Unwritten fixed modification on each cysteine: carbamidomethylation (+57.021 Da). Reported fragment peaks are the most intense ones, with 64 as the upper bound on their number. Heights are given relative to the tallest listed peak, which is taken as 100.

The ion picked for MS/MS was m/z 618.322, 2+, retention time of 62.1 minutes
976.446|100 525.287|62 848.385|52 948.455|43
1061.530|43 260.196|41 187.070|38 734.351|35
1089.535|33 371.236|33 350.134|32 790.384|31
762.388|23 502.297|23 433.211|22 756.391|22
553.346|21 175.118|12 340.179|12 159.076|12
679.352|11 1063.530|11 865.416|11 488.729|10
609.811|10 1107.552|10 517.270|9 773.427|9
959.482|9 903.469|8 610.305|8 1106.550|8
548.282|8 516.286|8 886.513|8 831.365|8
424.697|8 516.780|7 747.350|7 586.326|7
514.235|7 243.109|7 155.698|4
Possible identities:
1. ADYIRDNQIK (99%)
Modifications: none; Intensity explained: 71%; Bond coverage: 7 of 9; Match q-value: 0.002; Order not fixed by the main ion series: A1-D2, R5-D6
Fragment ions:
159.076  a2
187.070  b2
243.109  internal NQ
260.196  y2
350.134  b3
424.697  b7 2+
488.729  b8 2+
502.297  y4
514.235  internal RDNQ
516.286  y8-H2O 2+
516.780  y8-NH3 2+
525.287  y8 2+
548.282  internal DYIR
609.811  parent-NH3 2+
734.351  b6
756.391  y6-NH3
773.427  y6
831.365  b7-NH3
848.385  b7
886.513  y7
948.455  a8
976.446  b8
1061.530  a9
1089.535  b9

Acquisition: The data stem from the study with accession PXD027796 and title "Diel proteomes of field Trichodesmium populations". Hand-picked colonies rinsed in filtered seawater, collected on 0.2 µm filters and flash frozen; SDS protein extraction, tube-gel trypsin digestion; 4 h C18 nanoLC gradient on a Q Exactive HF, MS1 m/z 380-1280, data-dependent acquisition. Sample conditions: organism: Trichodesmium; material: colonies of mixed morphology; setting: open ocean surface, subtropical Atlantic; extract: SDS protein extract, tryptic digest. Enzyme used for proteolysis: trypsin. Analysis was carried out on Q Exactive HF.